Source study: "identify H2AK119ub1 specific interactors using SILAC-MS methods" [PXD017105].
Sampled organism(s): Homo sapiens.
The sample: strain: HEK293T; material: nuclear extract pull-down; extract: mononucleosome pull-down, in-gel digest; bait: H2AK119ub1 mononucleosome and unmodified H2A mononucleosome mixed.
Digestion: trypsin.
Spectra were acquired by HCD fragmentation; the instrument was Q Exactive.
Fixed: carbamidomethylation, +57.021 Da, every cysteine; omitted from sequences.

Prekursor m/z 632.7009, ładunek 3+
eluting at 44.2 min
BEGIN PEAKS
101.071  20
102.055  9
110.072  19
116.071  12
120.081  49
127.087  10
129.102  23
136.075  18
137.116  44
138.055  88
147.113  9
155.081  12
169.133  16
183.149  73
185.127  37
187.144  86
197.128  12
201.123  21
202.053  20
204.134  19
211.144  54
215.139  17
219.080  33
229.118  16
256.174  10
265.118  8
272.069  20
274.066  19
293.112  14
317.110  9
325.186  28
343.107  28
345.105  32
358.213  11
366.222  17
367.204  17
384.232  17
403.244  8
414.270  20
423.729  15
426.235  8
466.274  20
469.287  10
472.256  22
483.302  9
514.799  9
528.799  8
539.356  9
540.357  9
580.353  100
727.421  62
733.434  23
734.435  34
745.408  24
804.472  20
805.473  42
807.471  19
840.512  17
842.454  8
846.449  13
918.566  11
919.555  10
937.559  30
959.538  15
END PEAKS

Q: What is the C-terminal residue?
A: Lysine [K].

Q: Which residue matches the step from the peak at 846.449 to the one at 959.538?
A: The peaks are 113.089 apart, matching leucine or isoleucine (L/I) with residue mass 113.084.

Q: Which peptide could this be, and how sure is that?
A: TLK[Label:13C(6)15N(2)]K[Label:13C(6)15N(2)]DEDIPLFPVQTK[Label:13C(6)15N(2)] (prob. 0.99)

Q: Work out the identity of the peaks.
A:
Imm-Q	101.071
Imm-E	102.055
Imm-F	120.081
y1-H2O	137.116
a2	187.144
b2-H2O	197.128
b2	215.139
y2	256.174
internal PVQ	325.186
internal PLF	358.213
b6++	366.222
y3-NH3	367.204
y3	384.232
b7++	423.729
internal PVQT	426.235
y4-NH3	466.274
y8++	469.287
internal FPVQ	472.256
y4	483.302
b9++	528.799
y5	580.353
y6	727.421
y7	840.512
b7	846.449
y8-H2O	919.555
y8	937.559
b8	959.538

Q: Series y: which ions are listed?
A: y2, y3, y4, y5, y6, y7 and y8.